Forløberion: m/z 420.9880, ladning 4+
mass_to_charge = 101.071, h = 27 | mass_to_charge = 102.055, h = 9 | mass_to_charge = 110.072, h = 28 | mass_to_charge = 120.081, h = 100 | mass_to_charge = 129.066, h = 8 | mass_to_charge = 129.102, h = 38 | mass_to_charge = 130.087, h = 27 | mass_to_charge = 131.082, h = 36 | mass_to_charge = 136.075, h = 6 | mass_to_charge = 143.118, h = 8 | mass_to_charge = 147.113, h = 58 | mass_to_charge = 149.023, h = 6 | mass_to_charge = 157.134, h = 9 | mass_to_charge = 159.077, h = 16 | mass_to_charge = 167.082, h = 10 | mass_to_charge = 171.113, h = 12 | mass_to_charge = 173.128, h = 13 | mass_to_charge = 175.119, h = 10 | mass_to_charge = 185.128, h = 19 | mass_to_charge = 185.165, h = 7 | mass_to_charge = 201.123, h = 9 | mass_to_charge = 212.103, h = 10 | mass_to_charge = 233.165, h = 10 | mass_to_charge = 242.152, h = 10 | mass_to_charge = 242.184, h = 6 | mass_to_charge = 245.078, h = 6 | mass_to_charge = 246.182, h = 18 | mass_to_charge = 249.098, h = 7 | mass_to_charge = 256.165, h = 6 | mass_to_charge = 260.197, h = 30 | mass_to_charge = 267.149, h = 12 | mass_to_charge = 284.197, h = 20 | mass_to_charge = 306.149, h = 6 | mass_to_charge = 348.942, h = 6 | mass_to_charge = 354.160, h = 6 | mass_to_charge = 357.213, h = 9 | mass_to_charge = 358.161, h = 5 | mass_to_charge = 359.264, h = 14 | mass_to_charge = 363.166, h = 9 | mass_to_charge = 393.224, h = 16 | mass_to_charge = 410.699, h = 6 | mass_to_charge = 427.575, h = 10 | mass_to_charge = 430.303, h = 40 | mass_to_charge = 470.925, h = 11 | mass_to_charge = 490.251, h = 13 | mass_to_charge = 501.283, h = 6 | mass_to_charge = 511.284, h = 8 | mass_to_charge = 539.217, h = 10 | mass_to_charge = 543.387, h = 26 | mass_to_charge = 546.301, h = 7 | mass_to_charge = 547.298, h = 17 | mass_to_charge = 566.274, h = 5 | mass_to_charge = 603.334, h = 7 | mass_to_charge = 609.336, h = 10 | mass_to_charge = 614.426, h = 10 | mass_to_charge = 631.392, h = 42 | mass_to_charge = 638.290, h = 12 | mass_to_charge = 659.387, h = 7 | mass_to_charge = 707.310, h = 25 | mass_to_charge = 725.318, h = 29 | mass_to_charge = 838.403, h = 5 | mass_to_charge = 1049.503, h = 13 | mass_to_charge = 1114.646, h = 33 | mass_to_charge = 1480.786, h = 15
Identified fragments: 147.11 (y1) | 260.20 (y2) | 359.26 (y3) | 430.30 (y4) | 543.39 (y5) | 614.43 (y6) | 159.08 (b2) | 539.22 (b5) | 638.29 (b6) | 725.32 (b7) | 363.17 (b7²⁺) | 838.40 (b8) | 129.10 (y1-H2O) | 130.09 (y1-NH3) | 242.18 (y2-H2O) | 707.31 (b7-H2O) | 354.16 (b7-H2O²⁺) | 410.70 (b8-H2O²⁺) | 1049.50 (b10-H2O) | 131.08 (a2) | 256.17 (internal-ALA) | 284.20 (internal-LAV) | 357.21 (internal-TALA) | 101.07 (immonium Q) | 102.06 (immonium E) | 110.07 (immonium H)
Proposed peptide: SAEHNVSLQTALAVIK 0.99
PTMs: none | Theoretical neutral mass: 1679.9206 Da | Precursor mass error: +1.3 ppm | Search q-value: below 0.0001 | Order taken from the database: S1-A2, E3-N5, Q9-T10

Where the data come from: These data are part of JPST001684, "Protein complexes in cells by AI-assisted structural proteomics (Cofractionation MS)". Organism: Bacillus subtilis subsp. subtilis str. 168. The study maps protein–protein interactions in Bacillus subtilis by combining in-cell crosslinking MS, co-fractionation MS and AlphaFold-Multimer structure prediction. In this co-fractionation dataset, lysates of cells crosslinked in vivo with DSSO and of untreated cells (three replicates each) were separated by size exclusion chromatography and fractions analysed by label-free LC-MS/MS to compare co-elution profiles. Sample details: strain: 168. Proteins were proteolysed with trypsin. Measurements were performed with Q Exactive as the instrument.